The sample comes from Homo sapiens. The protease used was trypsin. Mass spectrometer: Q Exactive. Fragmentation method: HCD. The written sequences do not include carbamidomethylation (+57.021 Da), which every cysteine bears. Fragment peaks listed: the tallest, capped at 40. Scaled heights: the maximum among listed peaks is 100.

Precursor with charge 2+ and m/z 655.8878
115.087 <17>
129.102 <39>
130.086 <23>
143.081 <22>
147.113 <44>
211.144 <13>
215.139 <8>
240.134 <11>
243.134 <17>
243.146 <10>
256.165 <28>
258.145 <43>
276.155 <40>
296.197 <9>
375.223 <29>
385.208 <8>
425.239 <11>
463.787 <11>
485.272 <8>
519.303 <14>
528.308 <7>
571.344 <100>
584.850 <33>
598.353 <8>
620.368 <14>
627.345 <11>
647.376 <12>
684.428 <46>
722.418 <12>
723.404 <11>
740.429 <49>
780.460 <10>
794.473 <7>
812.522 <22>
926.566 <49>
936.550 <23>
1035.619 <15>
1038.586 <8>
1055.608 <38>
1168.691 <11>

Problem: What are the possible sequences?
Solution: {"AALENKLPVVEK": "99%"}

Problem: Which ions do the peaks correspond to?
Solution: 147.113 [y1], 276.155 [y2], 375.223 [y3], 571.344 [y5], 684.428 [y6], 812.522 [y7], 926.566 [y8], 463.787 [y8²⁺], 1055.608 [y9], 528.308 [y9²⁺], 1168.691 [y10], 584.850 [y10²⁺], 620.368 [y11²⁺], 143.081 [b2], 256.165 [b3], 385.208 [b4], 627.345 [b6], 740.429 [b7], 936.550 [b9], 1035.619 [b10], 129.102 [y1-H2O], 130.086 [y1-NH3], 258.145 [y2-H2O], 1038.586 [y9-NH3], 519.303 [y9-H2O²⁺], 722.418 [b7-H2O], 723.404 [b7-NH3], 115.087 [a2], 647.376 [precursor-NH3²⁺], 211.144 [int. LP], 215.139 [int. LE-CO], 243.134 [int. LE], 243.146 [int. NK], 296.197 [int. PVV], 425.239 [int. PVVE], 485.272 [int. LENK]

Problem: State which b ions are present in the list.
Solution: b2, b3, b4, b6, b7, b9 and b10.